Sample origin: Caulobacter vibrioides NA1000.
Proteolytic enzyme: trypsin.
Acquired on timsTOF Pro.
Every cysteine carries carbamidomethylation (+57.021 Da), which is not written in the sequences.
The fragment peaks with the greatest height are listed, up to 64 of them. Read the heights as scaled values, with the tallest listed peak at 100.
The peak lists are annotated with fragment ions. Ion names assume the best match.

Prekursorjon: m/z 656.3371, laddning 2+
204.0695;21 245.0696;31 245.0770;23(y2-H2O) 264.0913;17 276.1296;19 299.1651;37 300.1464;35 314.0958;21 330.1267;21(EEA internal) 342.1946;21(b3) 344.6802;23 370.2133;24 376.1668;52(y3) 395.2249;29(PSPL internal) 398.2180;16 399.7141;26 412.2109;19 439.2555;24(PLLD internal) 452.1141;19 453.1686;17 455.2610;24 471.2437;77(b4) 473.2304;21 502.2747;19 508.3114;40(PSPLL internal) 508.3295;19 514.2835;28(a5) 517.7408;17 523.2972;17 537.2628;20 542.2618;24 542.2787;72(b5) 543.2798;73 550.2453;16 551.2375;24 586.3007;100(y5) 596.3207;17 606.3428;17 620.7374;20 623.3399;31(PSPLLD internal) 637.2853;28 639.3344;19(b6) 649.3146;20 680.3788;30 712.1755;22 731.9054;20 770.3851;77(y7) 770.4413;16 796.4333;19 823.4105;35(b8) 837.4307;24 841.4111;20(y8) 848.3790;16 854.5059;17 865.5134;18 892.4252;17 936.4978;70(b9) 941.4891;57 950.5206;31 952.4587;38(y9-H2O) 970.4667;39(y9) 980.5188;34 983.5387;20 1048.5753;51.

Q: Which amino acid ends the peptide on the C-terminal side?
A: Glutamate, i.e. E.

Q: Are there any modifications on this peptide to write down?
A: No, none.

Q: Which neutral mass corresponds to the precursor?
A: 1310.660 Da = 2 × (m/z − 1.00728).

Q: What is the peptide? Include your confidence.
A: VIEEAPSPLLDE
Reliability: very strong, 99%
Alternative assignments: n/a